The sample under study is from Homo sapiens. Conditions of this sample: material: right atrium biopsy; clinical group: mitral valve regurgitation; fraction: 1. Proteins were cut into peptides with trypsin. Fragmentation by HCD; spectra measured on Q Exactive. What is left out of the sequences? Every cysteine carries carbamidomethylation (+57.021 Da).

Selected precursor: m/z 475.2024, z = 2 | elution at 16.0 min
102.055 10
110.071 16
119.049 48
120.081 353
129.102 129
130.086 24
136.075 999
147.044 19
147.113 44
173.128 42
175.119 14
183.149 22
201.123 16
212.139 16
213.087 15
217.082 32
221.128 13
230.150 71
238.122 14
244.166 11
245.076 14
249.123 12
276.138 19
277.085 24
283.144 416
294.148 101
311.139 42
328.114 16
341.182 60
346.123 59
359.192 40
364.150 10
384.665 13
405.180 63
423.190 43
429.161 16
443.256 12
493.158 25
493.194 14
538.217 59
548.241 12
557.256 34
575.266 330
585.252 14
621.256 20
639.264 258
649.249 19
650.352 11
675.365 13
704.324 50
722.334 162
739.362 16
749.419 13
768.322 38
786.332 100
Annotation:
mz,ion
147.113,y1
294.148,y2
423.190,y3
538.217,y4
639.264,y5
786.332,y6
311.139,b2
129.102,y1-H2O
130.086,y1-NH3
230.150,y2-CH4SO
276.138,y2-H2O
359.192,y3-CH4SO
405.180,y3-H2O
575.266,y5-CH4SO
621.256,y5-H2O
722.334,y6-CH4SO
768.322,y6-H2O
384.665,y6-H2O++
283.144,a2
217.082,internal TD
221.128,internal FT-CO
245.076,internal DE
249.123,internal FT
277.085,internal EM[+15.9949]
328.114,internal TDE-H2O
346.123,internal TDE
364.150,internal FTD
493.158,internal TDEM[+15.9949]
493.194,internal FTDE
102.055,immonium E
120.081,immonium F
136.075,immonium Y
Call: YFTDEM[+15.9949]K [0.99]
Calculated mass: 948.3899 Da; Backbone bonds with an ion: 6 of 6; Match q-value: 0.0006; Protein match: Myomesin-2 (MYOM2, P54296); Protein positions: 1255-1261; Protein's organism: Homo sapiens; Neutral mass: 948.390 Da